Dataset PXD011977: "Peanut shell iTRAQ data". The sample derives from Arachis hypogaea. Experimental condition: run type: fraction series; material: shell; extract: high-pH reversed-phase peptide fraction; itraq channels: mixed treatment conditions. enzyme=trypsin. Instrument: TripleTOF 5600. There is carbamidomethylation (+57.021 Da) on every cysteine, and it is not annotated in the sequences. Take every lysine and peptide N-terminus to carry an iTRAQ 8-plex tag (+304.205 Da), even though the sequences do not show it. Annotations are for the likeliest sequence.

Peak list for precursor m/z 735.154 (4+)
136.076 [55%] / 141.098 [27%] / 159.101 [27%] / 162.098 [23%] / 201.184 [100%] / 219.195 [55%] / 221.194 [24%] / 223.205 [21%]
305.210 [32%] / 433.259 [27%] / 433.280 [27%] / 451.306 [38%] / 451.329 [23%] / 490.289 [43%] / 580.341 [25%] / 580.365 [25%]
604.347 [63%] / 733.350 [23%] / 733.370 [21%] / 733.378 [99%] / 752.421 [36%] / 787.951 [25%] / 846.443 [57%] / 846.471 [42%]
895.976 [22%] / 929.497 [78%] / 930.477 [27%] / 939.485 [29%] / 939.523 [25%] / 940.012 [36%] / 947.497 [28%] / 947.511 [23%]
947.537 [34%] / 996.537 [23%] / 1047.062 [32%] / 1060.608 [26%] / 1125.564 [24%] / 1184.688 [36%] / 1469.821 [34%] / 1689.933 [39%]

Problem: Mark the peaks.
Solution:
- y2 +EK, 580.365
- y4 +GD, 752.421
- y5 +K, 1184.688
- y8++ +YNI, 787.951
- y9 +D, 1689.933
- y10++ +T, 895.976
- y11++ +S, 939.523
- b2 +QG, 490.289
- b3 +N, 604.347
- b4 +E, 733.378
- b5 +I, 846.471
- b6 +T, 947.511
- b7 +I, 1060.608
- b6-H2O, 929.497
- b6-NH3, 930.477
- imm Y, 136.076

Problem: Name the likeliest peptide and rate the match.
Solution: QGNEITISTDYNIKGDEK
Estimated confidence: 99%

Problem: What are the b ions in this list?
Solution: b2, b3, b4, b5, b6 and b7.